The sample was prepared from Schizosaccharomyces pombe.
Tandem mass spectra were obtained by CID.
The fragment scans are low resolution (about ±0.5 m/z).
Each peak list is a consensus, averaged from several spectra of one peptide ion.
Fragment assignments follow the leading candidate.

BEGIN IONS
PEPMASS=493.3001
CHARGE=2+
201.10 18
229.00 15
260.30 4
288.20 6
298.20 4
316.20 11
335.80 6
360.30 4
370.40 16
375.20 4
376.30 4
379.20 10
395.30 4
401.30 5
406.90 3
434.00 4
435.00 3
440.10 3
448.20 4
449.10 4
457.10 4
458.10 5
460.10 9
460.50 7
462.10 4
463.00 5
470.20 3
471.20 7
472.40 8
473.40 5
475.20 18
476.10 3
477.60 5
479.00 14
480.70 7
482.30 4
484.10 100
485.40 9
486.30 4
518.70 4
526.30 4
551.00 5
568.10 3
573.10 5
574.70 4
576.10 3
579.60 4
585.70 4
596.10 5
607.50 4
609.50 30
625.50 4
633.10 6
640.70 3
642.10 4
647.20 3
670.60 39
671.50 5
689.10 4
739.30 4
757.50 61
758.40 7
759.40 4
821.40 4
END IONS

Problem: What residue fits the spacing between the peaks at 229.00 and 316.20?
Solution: The gap equals 87.20 and corresponds to serine (S), which has a residue mass of 87.03.

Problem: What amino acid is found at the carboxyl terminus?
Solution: That is lysine (K).

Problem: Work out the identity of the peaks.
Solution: 260.30 y2 +LK; 460.10 y4 +TV; 670.60 y6 +PL; 757.50 y7 +S; 379.20 y7²⁺; 229.00 b2 +DL; 316.20 b3 +S; 526.30 b5 +PL; 370.40 y7-H2O²⁺; 298.20 b3-H2O; 395.30 b4-H2O; 821.40 b8-H2O; 201.10 a2; 288.20 a3; 484.10 prec-H2O²⁺; 671.50 y6 iso1; 758.40 y7 iso1

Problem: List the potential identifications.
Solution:
1. DLSPLTVLK (confidence 98%)

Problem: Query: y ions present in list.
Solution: y2, y4, y6 and y7.

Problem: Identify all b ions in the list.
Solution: b2, b3 and b5.